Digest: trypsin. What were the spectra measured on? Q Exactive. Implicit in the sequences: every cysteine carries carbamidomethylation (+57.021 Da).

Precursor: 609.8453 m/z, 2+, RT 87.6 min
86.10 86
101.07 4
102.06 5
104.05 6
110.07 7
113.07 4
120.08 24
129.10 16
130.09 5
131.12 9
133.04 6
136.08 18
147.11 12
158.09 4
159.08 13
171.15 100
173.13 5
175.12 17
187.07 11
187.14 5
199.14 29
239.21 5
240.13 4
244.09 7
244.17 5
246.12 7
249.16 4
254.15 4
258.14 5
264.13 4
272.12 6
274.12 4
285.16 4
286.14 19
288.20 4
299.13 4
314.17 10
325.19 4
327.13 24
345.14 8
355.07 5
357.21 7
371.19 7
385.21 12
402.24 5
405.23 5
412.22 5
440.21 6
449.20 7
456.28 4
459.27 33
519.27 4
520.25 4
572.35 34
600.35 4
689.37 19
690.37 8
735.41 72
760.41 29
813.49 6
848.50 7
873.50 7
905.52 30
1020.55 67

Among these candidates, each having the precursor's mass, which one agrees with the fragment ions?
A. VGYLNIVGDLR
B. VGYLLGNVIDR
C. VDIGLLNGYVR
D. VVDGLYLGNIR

VVDGLYLGNIR, listed as D. The matched b and y ions number 2 for A, 1 for B, 2 for C and 12 for D.

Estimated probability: 99%
Peak annotations:
a2+: 171.15
imm L/I: 86.10
y6+: 735.41
y9+: 1020.55
y5+: 572.35
y4+: 459.27
y8+: 905.52
b2+: 199.14
internal DGL: 286.14
imm Y: 136.08
y1+: 175.12
internal VDGL: 385.21
b3+: 314.17
y7+: 848.50
internal DGLY: 449.20
b4+: 371.19
internal VDG: 272.12
y3+: 402.24
internal LGN: 285.16
y1-NH3+: 158.09
y2+: 288.20